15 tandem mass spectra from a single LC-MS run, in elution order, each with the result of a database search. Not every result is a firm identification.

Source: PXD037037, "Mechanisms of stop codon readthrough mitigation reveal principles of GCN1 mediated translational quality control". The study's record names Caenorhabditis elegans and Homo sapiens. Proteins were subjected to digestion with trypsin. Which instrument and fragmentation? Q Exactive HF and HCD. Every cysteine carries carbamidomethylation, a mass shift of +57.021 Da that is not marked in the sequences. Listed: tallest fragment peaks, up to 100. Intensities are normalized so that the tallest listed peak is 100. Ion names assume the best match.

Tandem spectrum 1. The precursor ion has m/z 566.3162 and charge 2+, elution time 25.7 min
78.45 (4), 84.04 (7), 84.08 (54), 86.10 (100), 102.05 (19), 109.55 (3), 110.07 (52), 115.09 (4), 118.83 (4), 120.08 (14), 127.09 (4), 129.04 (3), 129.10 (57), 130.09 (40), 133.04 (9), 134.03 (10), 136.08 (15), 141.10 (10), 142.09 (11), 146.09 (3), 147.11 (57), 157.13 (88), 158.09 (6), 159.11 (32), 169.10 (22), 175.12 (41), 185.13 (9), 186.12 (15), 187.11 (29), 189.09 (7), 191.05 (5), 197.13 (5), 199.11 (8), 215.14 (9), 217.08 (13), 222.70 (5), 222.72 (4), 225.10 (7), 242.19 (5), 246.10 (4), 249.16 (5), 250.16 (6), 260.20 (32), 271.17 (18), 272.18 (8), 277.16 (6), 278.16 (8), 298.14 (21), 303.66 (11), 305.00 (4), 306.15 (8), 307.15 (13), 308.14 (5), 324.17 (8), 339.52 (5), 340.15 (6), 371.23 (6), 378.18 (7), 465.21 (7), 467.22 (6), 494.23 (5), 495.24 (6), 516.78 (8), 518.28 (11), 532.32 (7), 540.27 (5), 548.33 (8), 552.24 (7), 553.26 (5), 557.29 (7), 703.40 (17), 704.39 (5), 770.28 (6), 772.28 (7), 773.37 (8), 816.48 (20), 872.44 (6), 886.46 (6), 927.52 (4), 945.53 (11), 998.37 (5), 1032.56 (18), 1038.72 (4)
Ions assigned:
mz,ion
84.04,imm(E-H2O)
84.08,imm(K-NH3)
86.10,imm(L/I)
102.05,imm(E)
129.10,y1-H2O
130.09,y1-NH3
147.11,y1
242.19,b2
260.20,y2
371.23,b3
540.27,b5-NH3
557.29,b5
704.39,y6
872.44,b8
Peptide call: KLEGELSDLK
Posterior probability: 55%
Other candidates: KLEADSLEVK (confidence 5%); anything else (confidence 40%)
More than one sequence is compatible with the scan.

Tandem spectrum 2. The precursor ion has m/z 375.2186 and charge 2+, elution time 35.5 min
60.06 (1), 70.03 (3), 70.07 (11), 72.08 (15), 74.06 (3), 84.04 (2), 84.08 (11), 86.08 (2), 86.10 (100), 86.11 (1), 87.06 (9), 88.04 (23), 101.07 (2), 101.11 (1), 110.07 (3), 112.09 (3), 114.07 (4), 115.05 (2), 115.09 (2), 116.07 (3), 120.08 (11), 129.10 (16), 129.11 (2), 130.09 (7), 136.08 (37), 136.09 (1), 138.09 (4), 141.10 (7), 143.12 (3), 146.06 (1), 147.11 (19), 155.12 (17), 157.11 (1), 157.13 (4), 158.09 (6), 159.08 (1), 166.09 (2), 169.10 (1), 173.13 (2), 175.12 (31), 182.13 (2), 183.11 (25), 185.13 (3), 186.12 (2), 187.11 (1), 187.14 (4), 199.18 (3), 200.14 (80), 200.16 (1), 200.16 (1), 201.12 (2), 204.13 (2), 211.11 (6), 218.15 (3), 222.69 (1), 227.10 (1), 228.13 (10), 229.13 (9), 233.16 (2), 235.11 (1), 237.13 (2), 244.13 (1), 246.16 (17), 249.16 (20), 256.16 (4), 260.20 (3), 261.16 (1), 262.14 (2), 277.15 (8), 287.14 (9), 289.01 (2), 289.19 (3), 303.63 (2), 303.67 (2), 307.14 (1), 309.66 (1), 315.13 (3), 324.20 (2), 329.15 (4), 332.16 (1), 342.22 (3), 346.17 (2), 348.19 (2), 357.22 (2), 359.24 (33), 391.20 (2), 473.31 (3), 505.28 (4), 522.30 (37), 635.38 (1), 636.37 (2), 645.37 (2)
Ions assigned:
mz,ion
72.08,imm(V)
86.10,imm(L/I)
112.09,imm(R-NH3)
120.08,imm(F)
129.11,imm(R)
157.11,y1-H2O
158.09,y1-NH3
169.10,b2-H2O
175.12,y1
187.11,b2
229.13,y2-NH3
244.13,b3
246.16,y2
357.22,b4
645.37,y6-NH3
Peptide call: SVGLFAR
Posterior probability: 50%
Other candidates: anything else (confidence 50%)

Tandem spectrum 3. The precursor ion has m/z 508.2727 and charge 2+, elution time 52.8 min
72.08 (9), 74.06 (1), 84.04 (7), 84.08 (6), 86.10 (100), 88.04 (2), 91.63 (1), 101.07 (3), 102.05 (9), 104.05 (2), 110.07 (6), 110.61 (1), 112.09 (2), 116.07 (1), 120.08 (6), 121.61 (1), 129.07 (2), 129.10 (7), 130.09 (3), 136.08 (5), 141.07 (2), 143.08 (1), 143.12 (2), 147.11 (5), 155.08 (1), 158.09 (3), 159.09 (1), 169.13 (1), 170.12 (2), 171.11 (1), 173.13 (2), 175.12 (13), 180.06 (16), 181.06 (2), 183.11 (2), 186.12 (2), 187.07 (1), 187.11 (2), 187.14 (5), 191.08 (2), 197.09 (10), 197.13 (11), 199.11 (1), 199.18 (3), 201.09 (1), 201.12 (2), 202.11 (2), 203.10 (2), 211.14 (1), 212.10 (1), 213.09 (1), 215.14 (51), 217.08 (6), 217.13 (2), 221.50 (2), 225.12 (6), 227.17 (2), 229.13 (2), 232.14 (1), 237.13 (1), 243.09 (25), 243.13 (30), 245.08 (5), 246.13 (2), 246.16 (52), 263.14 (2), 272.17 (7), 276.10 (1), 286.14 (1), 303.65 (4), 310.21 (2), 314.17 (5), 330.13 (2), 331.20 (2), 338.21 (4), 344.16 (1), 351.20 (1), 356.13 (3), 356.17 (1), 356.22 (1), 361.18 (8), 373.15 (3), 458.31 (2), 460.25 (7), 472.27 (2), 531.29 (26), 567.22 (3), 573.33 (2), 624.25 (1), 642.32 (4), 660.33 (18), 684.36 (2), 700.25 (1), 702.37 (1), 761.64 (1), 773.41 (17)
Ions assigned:
mz,ion
72.08,imm(V)
84.04,imm(E-H2O)
86.10,imm(L/I)
88.04,imm(D)
102.05,a1
112.09,imm(R-NH3)
143.12,internal-AV-CO
158.09,y1-NH3
171.11,internal-AV
175.12,y1
187.07,internal-DA
199.18,internal-LL-CO
201.09,internal-EA
215.14,a2
225.12,b2-H2O
227.17,internal-LL
229.13,y2-NH3
243.13,b2
246.16,y2
314.17,internal-LEA
338.21,b3-H2O
344.16,y3-NH3
356.22,b3
361.18,y3
460.25,y4
531.29,y5
642.32,y6-H2O
660.33,y6
773.41,y7
Peptide call: ELLEAVDAR
Posterior probability: 98%
Other candidates: none found
Theoretical neutral mass: 1014.5346 Da | Cleavages seen: 7 of 8

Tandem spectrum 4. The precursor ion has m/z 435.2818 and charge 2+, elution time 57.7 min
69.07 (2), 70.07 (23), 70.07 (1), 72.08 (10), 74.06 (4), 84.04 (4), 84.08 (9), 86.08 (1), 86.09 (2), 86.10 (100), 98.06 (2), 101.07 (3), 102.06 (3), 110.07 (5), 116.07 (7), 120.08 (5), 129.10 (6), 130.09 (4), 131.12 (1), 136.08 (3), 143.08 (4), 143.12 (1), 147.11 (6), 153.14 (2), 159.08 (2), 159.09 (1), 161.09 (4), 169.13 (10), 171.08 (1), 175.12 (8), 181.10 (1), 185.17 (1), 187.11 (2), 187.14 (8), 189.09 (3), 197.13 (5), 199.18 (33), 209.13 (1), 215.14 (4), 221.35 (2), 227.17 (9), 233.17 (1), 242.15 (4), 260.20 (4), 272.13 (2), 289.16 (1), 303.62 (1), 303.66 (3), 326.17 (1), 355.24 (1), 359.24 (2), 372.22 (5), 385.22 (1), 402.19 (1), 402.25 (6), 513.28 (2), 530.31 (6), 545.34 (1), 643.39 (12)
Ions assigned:
mz,ion
84.04,imm(Q-NH3)
86.10,imm(L/I)
101.07,imm(Q)
175.12,y1
199.18,a2
227.17,b2
242.15,internal-LQ
272.13,y2-NH3
289.16,y2
355.24,internal-ILQ
385.22,y3-NH3
402.25,y3
513.28,y4-NH3
530.31,y4
643.39,y5
Peptide call: IILQLNR
Posterior probability: 85%
Other candidates: anything else (confidence 15%)
Theoretical neutral mass: 868.5494 Da | Cleavages seen: 5 of 6

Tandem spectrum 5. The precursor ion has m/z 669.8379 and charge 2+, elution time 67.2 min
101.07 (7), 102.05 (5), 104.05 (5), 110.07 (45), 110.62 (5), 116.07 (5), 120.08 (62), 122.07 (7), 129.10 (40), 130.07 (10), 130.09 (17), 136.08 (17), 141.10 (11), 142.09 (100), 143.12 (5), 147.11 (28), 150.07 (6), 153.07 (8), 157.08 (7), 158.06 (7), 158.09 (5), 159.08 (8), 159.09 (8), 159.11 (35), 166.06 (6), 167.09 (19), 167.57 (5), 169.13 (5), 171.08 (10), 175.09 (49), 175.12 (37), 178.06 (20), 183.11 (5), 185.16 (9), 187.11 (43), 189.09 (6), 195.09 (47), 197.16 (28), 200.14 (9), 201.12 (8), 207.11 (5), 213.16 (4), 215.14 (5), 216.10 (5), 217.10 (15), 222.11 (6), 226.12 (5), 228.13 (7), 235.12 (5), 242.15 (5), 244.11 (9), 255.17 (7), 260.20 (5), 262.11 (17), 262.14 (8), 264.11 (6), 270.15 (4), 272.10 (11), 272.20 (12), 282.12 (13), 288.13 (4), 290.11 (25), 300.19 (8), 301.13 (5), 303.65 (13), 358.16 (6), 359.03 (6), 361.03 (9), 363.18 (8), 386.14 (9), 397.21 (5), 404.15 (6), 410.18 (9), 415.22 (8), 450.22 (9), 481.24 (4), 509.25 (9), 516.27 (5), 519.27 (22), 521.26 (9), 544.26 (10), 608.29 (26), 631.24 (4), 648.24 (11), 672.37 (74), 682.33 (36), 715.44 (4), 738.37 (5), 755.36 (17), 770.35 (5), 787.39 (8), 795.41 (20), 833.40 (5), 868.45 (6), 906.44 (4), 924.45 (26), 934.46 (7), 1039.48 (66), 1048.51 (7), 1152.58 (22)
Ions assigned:
mz,ion
102.05,imm(E)
120.08,imm(F)
158.09,y1-NH3
175.12,y1
183.11,b2-H2O
201.12,b2
272.20,a3
300.19,b3
397.21,b4-H2O
415.22,b4
906.44,y7-H2O
924.45,y7
1039.48,y8
Peptide call: TVVDFSCLLER
Posterior probability: 50%
Other candidates: anything else (confidence 50%)
Looks chimeric with: GHSGAVMELHYNTDGSM[+15.9949]LFSASTDK/4 at m/z 668.55, with y1 147.11, b2 195.09, b3 282.12, y3 363.18, b5 410.18, y4 450.22, b6 509.25, y5 521.26, y6 608.29, y7 755.36

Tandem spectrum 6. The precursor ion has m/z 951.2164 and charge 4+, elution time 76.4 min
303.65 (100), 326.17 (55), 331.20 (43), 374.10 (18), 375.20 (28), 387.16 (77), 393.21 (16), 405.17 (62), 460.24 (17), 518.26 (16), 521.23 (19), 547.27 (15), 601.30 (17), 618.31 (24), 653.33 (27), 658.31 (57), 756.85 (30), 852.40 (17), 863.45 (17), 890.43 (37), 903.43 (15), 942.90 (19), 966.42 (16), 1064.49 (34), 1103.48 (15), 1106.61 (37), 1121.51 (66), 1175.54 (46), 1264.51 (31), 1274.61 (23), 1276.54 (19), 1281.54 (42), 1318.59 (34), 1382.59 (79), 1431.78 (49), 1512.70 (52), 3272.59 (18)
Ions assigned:
mz,ion
331.20,y3
387.16,internal-EFQ-H2O
405.17,internal-EFQ
547.27,y5
618.31,y6
852.40,y8
1064.49,y10
1121.51,y11
1264.51,y12-NH3
1281.54,y12
1382.59,y13
Peptide call: IEPSTVVPAQTPWDKPREFQITCGPDSFATDPSK
Posterior probability: 60%
Other candidates: anything else (confidence 40%)

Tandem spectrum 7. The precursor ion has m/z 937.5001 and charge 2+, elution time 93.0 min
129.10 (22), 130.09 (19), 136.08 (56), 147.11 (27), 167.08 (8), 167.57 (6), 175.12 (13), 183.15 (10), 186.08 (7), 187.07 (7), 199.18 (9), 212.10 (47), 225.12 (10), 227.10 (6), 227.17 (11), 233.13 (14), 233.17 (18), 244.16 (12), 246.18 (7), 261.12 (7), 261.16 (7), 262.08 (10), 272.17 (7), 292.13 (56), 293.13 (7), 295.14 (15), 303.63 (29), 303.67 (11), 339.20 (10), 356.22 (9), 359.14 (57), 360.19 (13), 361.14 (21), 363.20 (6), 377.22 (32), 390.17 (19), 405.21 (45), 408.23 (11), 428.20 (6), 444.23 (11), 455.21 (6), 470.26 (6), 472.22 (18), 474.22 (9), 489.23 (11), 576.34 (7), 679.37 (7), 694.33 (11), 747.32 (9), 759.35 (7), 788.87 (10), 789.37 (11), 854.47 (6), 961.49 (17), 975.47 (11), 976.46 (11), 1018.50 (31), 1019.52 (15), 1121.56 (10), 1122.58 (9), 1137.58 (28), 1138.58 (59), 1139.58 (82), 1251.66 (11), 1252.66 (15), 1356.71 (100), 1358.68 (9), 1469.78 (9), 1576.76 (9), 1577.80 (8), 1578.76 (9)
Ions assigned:
mz,ion
136.08,imm(Y)
175.12,y1
212.10,internal-GPG
292.13,b3
339.20,internal-PLQ
377.22,a4
405.21,b4
470.26,internal-PGLTT
694.33,y6
961.49,y9
1018.50,y10
1356.71,y13
1469.78,y14
Peptide call: AGYIIPLQGPGLTTTESR
Posterior probability: 80%
Other candidates: anything else (confidence 20%)

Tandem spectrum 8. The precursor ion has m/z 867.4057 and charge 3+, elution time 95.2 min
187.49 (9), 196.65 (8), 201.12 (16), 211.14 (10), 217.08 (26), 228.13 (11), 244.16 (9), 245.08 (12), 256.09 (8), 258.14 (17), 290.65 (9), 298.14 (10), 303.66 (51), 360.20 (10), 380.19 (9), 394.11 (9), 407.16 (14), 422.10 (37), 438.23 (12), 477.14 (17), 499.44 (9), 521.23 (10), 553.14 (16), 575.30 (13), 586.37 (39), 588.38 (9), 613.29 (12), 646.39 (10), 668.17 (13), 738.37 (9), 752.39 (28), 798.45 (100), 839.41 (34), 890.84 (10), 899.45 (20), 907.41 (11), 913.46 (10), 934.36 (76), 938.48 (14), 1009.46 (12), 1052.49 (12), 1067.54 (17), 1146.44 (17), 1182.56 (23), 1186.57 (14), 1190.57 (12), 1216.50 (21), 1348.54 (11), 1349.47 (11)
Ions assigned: -
Peptide call: no confident match

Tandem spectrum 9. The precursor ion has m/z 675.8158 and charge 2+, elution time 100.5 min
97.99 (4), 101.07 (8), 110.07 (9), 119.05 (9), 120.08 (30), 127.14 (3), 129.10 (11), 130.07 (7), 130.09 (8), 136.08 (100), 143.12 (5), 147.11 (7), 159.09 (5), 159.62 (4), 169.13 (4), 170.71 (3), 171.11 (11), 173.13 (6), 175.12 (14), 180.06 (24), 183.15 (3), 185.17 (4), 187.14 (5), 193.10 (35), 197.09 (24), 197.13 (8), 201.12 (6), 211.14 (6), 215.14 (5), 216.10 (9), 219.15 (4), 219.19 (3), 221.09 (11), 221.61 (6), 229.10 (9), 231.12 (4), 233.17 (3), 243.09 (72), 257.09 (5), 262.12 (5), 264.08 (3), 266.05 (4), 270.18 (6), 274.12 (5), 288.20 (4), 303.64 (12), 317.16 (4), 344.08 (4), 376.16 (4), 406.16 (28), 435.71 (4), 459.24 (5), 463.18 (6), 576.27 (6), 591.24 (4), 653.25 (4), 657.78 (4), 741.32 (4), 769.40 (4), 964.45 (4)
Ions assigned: -
Peptide call: no confident match

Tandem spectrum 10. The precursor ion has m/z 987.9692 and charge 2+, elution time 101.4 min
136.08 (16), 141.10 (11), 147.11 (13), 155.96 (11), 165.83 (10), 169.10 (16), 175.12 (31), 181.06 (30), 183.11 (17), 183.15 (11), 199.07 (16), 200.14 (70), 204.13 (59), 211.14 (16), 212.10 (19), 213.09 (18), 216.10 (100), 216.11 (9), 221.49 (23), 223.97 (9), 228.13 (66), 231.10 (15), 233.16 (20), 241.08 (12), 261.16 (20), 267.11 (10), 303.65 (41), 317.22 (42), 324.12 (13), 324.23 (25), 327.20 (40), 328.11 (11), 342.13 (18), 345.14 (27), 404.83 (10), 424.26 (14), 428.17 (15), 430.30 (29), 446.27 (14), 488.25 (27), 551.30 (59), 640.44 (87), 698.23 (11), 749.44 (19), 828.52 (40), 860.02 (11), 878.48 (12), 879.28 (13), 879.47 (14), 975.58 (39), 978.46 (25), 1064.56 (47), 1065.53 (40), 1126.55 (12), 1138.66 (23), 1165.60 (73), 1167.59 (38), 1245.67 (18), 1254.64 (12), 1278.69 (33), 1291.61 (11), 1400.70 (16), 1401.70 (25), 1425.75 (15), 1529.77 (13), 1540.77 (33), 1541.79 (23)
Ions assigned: -
Peptide call: no peptide assigned

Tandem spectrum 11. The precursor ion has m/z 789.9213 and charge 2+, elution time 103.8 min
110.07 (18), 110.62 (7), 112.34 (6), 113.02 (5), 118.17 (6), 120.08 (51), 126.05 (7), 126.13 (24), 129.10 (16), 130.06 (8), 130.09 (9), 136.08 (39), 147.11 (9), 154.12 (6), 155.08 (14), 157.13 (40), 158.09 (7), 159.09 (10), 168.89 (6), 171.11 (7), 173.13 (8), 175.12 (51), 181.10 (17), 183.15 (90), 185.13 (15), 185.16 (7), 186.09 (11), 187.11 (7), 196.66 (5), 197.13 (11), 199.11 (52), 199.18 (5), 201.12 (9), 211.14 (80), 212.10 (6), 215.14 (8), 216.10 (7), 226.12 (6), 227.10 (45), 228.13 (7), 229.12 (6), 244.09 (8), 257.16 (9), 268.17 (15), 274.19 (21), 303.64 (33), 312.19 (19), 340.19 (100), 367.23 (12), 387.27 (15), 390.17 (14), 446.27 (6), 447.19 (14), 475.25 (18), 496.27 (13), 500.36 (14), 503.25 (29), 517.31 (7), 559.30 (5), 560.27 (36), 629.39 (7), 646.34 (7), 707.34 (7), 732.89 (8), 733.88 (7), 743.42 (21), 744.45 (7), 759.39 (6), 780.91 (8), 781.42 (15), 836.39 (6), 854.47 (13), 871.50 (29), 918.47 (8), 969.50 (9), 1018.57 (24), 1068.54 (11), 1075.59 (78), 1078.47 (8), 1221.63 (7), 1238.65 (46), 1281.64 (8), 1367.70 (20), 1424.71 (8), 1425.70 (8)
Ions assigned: -
Peptide call: no confident match

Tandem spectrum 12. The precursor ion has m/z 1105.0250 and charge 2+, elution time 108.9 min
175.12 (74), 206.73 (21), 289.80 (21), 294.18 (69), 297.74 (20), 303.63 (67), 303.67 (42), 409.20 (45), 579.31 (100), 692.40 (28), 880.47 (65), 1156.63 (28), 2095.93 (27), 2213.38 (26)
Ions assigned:
mz,ion
294.18,y2
409.20,y3
579.31,y5
692.40,y6
880.47,y8
1156.63,y10
Peptide call: FAEDNFNNTYISTIGIDFK
Posterior probability: 90%
Other candidates: none found
Theoretical neutral mass: 2208.0375 Da | Cleavages seen: 6 of 18

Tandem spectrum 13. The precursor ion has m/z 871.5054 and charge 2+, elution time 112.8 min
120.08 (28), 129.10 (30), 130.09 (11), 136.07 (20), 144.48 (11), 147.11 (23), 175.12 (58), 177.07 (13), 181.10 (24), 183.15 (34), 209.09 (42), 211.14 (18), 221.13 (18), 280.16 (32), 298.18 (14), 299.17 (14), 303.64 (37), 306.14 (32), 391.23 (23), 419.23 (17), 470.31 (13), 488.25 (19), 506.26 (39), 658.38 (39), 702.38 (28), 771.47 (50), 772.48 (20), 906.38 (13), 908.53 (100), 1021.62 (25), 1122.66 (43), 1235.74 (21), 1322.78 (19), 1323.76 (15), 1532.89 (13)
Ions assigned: -
Peptide call: unassigned

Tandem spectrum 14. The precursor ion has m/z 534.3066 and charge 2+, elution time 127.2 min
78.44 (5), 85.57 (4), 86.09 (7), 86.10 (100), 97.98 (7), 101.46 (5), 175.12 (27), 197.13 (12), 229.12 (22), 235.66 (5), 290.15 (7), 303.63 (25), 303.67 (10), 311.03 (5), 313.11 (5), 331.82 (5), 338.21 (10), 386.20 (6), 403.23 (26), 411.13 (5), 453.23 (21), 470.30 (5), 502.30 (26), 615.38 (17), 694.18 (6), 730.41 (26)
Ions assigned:
mz,ion
86.10,imm(L/I)
197.13,a2
229.12,internal-LD
338.21,b3
453.23,b4
502.30,y4
615.38,y5
730.41,y6
Peptide call: [-17.0265]-QLLDINLQK
Posterior probability: 40%
Other candidates: anything else (confidence 60%)

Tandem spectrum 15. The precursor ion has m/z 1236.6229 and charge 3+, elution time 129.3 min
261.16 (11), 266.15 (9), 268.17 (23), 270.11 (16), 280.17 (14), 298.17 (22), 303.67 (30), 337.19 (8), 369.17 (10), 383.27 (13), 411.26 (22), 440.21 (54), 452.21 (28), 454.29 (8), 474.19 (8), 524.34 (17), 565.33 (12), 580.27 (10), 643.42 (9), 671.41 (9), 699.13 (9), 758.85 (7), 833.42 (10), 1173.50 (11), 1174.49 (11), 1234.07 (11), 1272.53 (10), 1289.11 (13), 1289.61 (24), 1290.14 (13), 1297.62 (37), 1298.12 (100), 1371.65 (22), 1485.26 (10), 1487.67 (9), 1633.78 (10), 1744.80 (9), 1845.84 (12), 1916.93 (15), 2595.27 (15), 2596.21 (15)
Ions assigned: -
Peptide call: unknown